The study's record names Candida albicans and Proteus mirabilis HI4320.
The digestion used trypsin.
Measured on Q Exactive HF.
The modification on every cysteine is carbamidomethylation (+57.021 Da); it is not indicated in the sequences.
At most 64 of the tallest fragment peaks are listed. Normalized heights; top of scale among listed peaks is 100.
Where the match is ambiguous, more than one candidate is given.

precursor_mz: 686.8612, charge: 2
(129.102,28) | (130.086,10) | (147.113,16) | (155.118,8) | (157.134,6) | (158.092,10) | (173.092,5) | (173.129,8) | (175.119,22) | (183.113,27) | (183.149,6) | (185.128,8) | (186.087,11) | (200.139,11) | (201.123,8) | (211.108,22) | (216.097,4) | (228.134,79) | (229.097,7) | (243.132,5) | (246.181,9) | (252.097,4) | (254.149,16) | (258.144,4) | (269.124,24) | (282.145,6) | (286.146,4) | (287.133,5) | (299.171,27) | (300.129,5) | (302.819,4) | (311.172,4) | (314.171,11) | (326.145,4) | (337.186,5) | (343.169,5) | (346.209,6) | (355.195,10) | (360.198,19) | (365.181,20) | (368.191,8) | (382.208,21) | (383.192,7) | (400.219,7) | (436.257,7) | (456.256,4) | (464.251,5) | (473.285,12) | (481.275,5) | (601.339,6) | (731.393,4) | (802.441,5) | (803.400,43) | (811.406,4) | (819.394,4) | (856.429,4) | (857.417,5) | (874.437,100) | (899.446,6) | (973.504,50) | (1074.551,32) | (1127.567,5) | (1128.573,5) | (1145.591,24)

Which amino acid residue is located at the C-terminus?
Arginine, written R.

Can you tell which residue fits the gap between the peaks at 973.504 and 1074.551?
The match is threonine (T): gap 101.047, residue mass 101.048.

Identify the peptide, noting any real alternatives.
LNATVADSQLGQR
Match probability: 99%

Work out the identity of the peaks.
ion	m/z
y1-NH3	158.092
int(AT)	173.092
int(TV-CO)	173.129
y1	175.119
int(TV-H2O)	183.113
int(NA)	186.087
a2	200.139
int(TV)	201.123
b2-NH3	211.108
int(SQ)	216.097
b2	228.134
int(NAT-H2O)	269.124
b3-NH3	282.145
int(NAT)	287.133
b3	299.171
y3-NH3	343.169
y3	360.198
b4-H2O	382.208
b4-NH3	383.192
b4	400.219
y4-NH3	456.256
y4	473.285
b5-H2O	481.275
y5	601.339
y7	803.400
y8-H2O	856.429
y8-NH3	857.417
y8	874.437
y9	973.504
y10	1074.551
y11-NH3	1128.573
y11	1145.591

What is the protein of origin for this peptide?
Pseudouridine synthase (rluD, B4EUX4, Proteus mirabilis), residues 7 to 19.

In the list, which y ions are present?
y1, y3, y4, y5, y7, y8, y9, y10 and y11.

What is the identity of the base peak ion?
That peak, m/z 874.437, is y8: the last 8 residues (ADSQLGQR), charge 1+.

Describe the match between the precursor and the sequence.
A theoretical m/z of 686.8626 puts the error at -2.0 ppm.